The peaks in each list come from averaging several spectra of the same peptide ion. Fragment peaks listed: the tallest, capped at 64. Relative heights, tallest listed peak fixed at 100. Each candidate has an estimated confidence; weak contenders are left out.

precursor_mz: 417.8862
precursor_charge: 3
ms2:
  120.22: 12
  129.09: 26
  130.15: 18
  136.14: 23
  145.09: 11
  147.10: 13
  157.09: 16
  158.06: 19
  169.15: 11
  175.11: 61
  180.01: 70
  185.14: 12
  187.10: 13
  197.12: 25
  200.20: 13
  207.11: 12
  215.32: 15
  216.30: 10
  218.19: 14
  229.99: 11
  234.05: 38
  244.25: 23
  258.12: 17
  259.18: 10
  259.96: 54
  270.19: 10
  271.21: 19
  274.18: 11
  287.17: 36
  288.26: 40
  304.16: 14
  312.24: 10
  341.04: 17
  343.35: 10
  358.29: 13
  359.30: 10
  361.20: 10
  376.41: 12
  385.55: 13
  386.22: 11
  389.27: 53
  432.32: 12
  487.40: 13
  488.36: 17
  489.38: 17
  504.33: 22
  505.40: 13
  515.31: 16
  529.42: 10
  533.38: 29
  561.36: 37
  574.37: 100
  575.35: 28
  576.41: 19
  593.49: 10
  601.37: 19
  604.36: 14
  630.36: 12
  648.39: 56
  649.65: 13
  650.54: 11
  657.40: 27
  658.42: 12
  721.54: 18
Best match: FRQTASGDTLR
P(correct): 99%
Modifications: none | Residues whose order the peaks leave open: F1-R2, Q3-T4
Peak labels: 175.11 = y1 | 288.26 = y2 | 389.27 = y3 | 504.33 = y4 | 561.36 = y5 | 648.39 = y6 | 304.16 = b2 | 533.38 = b4 | 604.36 = b5 | 271.21 = y2-NH3 | 287.17 = b2-NH3 | 515.31 = b4-H2O | 432.32 = b3 or b8++

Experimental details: Sample from Zea mays. For these spectra the fragmentation method was HCD. MS2 resolution: low (0.5 m/z tolerance).